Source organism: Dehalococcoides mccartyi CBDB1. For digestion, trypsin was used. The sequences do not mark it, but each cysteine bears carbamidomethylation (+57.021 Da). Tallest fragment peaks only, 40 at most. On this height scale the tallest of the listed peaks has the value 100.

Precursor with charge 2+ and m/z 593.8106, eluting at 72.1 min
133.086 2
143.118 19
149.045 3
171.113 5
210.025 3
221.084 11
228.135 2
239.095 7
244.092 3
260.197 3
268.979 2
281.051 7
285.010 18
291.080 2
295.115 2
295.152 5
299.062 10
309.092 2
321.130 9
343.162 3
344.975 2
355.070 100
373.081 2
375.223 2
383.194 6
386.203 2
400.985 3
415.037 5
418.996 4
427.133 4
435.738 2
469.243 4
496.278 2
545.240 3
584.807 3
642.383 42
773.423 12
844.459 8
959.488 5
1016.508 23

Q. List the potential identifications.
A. GLGDAMPGLDIK
Certainty: 0.99
Runners-up: none

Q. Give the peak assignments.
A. 143.118 a2; 171.113 b2; 228.135 b3; 244.092 internal GDA; 260.197 y2; 343.162 b4; 375.223 y3; 383.194 internal PGLD; 496.278 internal PGLDI; 545.240 b6; 584.807 precursor-H2O 2+; 642.383 y6; 773.423 y7; 844.459 y8; 959.488 y9; 1016.508 y10

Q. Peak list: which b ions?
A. b2, b3, b4 and b6.

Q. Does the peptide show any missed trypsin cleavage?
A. No missed cleavages.

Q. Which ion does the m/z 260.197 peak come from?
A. At m/z 260.197 the ion is y2, which denotes the last 2 residues (IK), charge 1+.

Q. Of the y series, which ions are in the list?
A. y2, y3, y6, y7, y8, y9 and y10.